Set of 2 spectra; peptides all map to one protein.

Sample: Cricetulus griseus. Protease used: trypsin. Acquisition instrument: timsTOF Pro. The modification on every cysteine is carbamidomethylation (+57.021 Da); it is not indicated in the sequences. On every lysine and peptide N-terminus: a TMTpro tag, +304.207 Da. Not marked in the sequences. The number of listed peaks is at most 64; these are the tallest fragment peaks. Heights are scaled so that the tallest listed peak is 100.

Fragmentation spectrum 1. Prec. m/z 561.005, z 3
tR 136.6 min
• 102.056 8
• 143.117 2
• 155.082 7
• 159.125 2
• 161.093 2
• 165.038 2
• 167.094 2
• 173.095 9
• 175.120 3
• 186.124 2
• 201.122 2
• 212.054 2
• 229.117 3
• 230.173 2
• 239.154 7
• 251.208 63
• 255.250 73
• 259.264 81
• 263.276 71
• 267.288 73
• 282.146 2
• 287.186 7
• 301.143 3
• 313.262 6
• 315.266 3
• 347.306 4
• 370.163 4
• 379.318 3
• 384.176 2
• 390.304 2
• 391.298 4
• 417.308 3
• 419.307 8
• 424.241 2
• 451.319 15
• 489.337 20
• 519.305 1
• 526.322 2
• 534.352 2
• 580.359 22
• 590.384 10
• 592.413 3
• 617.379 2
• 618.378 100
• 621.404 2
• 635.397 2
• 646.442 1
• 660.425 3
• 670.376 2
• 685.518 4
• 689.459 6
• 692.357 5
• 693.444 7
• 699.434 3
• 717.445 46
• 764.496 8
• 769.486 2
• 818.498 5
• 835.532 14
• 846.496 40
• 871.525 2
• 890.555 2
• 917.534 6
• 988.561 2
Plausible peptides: {"LAEVEAALEK": 0.99}
Interpreted peaks: 451.319 y1, 580.359 y2, 693.444 y3, 764.496 y4, 835.532 y5, 489.337 b2, 618.378 b3, 717.445 b4, 846.496 b5, 917.534 b6, 988.561 b7, 818.498 y5-NH3, 699.434 b4-H2O, 390.304 a1, 590.384 a3, 102.056 immonium E

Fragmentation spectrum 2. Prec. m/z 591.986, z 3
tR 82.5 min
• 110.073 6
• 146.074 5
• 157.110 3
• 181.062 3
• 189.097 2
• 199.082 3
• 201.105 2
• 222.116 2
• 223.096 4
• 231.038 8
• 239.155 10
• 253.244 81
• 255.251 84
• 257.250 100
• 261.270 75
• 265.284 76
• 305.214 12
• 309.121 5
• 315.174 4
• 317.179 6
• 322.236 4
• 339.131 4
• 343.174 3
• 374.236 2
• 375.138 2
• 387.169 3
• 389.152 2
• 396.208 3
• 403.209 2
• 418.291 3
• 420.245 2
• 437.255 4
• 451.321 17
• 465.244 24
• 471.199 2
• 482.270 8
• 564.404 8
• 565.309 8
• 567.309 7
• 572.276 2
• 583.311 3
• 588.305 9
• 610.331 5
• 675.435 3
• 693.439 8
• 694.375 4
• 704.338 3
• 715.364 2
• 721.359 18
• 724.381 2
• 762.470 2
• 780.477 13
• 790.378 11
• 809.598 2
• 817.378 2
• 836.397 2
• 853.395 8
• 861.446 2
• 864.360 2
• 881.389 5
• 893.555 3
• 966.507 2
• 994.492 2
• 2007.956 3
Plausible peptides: {"CQQCISELK": 0.99}
Interpreted peaks: 451.321 y1, 564.404 y2, 693.439 y3, 780.477 y4, 893.555 y5, 465.244 b1, 721.359 b3, 881.389 b4, 675.435 y3-H2O, 762.470 y4-H2O, 704.338 b3-NH3, 864.360 b4-NH3, 437.255 a1, 565.309 a2, 853.395 a4, 305.214 intact tag

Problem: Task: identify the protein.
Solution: Plectin (LOC113834516, A0A8C2MMF7).